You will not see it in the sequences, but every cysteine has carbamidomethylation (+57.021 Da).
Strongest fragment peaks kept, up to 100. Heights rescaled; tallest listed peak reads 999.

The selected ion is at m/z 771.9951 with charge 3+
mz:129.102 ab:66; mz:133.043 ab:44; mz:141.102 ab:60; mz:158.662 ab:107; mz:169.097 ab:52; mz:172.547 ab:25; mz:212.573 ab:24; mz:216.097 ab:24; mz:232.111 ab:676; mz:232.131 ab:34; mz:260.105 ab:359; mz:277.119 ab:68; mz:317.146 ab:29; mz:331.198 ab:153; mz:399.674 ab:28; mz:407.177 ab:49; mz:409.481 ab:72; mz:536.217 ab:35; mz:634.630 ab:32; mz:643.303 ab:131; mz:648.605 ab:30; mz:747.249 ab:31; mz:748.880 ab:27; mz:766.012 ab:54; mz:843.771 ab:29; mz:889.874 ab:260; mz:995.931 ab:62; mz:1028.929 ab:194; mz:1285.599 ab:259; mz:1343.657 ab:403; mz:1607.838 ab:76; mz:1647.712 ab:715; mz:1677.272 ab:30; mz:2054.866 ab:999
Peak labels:
- y3+, 331.198
- y14+, 1647.712
- y15++, 889.874
- y17+, 2054.866
- b2+, 260.105
- b3+, 407.177
- b4+, 536.217
- y1-H2O+, 129.102
- a1+, 133.043
- a2+, 232.111
- int(FE), 277.119
Sequence: CVFEMPN(+0.98)ENDKLNDM(+15.99)EPSK
Est. probability: 0.30
Competing matches: CVFEMPNEN(+0.98)DKLNDM(+15.99)EPSK (confidence 0.25); CVFEMPNENDKLN(+0.98)DM(+15.99)EPSK (confidence 0.25); another sequence or form (confidence 0.20)
Positional isomers that this scan does not fully resolve.

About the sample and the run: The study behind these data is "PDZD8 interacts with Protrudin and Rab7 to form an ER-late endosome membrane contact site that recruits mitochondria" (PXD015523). Source species: Homo sapiens. Recorded for this sample: strain: HCT116; material: cells; treatment: DSP crosslinking; extract: immunoprecipitation, on-bead tryptic digest. Enzyme: trypsin. Instrument for these spectra: Q Exactive Plus. These are deconvoluted peaks, so an ion of higher charge, the precursor included, can appear at its 1+ m/z.